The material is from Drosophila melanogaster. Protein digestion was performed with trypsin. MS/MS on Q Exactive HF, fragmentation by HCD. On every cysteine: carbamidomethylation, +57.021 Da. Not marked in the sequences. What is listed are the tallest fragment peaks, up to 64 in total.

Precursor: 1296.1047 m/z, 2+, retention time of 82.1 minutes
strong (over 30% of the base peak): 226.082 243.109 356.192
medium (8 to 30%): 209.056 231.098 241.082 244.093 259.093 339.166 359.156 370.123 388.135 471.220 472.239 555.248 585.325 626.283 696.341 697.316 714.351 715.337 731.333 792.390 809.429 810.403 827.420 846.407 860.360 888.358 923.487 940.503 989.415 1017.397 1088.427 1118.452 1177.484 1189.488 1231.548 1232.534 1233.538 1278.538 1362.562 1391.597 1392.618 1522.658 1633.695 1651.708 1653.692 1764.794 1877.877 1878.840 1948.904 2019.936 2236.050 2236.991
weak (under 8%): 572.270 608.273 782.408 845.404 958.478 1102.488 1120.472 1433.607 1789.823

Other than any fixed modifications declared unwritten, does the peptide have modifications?
No modification to report.

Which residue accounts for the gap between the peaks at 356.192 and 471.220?
The distance between the peaks is 115.028, which fits the residue mass of aspartate (D), 115.027.

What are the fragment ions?
- y10, 1120.47
- y11, 1177.48
- y12, 1278.54
- y13, 1391.60
- y14, 1522.66
- y15, 1651.71
- y16, 1764.79
- y17, 1877.88
- y18, 1948.90
- y19, 2019.94
- y21, 2236.05
- b2, 243.11
- b3, 356.19
- b4, 471.22
- b5, 572.27
- b7, 714.35
- b8, 827.42
- b9, 940.50
- y15-H2O, 1633.70
- b2-NH3, 226.08
- b3-NH3, 339.17
- b5-NH3, 555.25
- b6-NH3, 626.28
- b7-H2O, 696.34
- b7-NH3, 697.32
- b8-H2O, 809.43
- b8-NH3, 810.40
- b9-NH3, 923.49
- internal-EE-CO, 231.10
- internal-EE-H2O, 241.08
- internal-EE, 259.09
- internal-DTAA, 359.16
- internal-EEE-H2O, 370.12
- internal-EEE, 388.14

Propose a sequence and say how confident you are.
NQIDTAALIEMLTGKGEEEEEEAA
Chance of being right: 99%